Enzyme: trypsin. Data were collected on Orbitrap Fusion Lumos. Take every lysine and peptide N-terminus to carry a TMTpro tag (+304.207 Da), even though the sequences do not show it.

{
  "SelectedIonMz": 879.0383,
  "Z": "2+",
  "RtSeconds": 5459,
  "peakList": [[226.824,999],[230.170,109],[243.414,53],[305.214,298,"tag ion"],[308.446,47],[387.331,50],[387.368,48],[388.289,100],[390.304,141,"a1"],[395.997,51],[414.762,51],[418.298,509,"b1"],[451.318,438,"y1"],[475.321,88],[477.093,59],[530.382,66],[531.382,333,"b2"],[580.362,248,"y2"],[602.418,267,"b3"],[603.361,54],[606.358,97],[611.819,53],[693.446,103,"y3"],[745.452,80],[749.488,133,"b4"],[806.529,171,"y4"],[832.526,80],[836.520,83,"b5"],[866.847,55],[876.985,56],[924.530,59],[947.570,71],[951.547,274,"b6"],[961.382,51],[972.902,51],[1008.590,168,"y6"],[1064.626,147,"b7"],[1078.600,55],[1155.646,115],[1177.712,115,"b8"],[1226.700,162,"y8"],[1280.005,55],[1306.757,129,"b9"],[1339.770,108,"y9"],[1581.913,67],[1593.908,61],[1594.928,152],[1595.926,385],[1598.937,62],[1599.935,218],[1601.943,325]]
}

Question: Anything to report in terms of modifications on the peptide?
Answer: No, none.

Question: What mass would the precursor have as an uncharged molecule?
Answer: M = (m/z − 1.00728) × 2 = 1756.062 Da.

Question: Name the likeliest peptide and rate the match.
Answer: LIAFSDLLEK (secure)

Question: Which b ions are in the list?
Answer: b1, b2, b3, b4, b5, b6, b7, b8 and b9.